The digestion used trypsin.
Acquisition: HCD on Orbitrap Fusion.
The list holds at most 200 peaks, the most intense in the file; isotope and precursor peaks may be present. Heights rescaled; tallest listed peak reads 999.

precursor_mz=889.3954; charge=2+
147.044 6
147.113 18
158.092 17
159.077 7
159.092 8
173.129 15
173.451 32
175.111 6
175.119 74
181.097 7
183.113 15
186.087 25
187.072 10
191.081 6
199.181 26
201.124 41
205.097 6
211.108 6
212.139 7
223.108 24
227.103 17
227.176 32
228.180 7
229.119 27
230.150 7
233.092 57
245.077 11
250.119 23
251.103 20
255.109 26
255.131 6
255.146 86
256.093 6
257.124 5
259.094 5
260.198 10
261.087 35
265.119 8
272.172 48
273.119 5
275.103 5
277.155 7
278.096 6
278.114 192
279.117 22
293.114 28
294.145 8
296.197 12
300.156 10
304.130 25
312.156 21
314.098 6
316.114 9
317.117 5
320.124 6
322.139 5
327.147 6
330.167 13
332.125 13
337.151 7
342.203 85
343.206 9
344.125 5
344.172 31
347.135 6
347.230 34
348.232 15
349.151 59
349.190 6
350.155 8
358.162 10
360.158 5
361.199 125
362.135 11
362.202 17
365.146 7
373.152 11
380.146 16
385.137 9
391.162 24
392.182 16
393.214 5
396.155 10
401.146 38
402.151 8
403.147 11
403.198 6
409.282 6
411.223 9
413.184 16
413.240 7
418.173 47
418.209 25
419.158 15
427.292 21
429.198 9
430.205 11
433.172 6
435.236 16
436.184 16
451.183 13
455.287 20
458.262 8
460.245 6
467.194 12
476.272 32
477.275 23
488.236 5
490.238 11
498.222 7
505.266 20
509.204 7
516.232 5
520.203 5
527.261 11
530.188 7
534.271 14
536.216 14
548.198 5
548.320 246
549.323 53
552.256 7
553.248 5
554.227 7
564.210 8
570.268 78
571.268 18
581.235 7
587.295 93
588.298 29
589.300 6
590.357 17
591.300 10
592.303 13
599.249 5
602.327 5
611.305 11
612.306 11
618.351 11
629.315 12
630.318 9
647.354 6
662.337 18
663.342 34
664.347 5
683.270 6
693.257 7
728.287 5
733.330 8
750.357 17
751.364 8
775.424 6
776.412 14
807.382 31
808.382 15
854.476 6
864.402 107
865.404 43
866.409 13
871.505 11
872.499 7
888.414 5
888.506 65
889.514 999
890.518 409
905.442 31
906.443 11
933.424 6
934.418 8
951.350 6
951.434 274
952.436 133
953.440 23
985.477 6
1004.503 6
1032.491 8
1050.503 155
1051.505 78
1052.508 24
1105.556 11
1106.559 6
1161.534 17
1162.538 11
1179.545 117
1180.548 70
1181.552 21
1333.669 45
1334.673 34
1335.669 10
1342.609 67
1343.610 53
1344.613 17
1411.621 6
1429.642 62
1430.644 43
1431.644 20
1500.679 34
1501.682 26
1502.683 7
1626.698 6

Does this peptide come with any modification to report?
No, nothing to report.

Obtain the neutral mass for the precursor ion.
Applying (m/z − 1.00728) × 2 yields 1776.776 Da.

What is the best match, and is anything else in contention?
#1 YNASYEVSGGYPEWR, very high, 99%

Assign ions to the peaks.
y1 +R (175.12) | y2 +W (361.20) | y3 +E (490.24) | y4 +P (587.30) | y5 +Y (750.36) | y6 +G (807.38) | y7 +G (864.40) | y8 +S (951.43) | y9 +V (1050.50) | y10 +E (1179.55) | y11 +Y (1342.61) | y12 +S (1429.64) | y13 +A (1500.68) | b2 +YN (278.11) | b3 +A (349.15) | b4 +S (436.18) | b5 +Y (599.25) | b6 +E (728.29) | y1-NH3 (158.09) | y2-NH3 (344.17) | y4-NH3 (570.27) | y5-NH3 (733.33) | y8-H2O (933.42) | y9-H2O (1032.49) | y10-H2O (1161.53) | y12-H2O (1411.62) | b2-NH3 (261.09) | b3-NH3 (332.13) | b4-H2O (418.17) | b4-NH3 (419.16) | b5-H2O (581.24) | a2 (250.12) | int. AS (159.08) | int. NA (186.09) | int. EV-CO (201.12) | int. EV-H2O (211.11) | int. SY-CO (223.11) | int. PE (227.10) | int. EV (229.12) | int. SY-H2O (233.09) | int. SY (251.10) | int. NAS-H2O (255.11) | int. YE-CO (265.12) | int. NAS (273.12) | int. YE-H2O (275.10) | int. YE (293.11) | int. ASY-H2O (304.13) | int. ASY (322.14) | int. SYE-H2O (362.14) | int. SGGY (365.15) | int. SYE (380.15) | int. YEV (392.18) | int. PEW (413.18) | int. ASYE (451.18) | W immonium (159.09) | b2 isotope (279.12) | b3 isotope (350.16) | y2 isotope (362.20) | y4-NH3 isotope (571.27) | y4 isotope (588.30) | y4 2nd isotope (589.30) | y5 isotope (751.36) | y6 isotope (808.38) | y7 isotope (865.40) | y7 2nd isotope (866.41) | y8 isotope (952.44) | y8 2nd isotope (953.44) | y9 isotope (1051.51) | y9 2nd isotope (1052.51) | y10-H2O isotope (1162.54) | y10 isotope (1180.55) | y10 2nd isotope (1181.55) | y11 isotope (1343.61) | y11 2nd isotope (1344.61) | y12 isotope (1430.64) | y12 2nd isotope (1431.64) | y13 isotope (1501.68) | y13 2nd isotope (1502.68)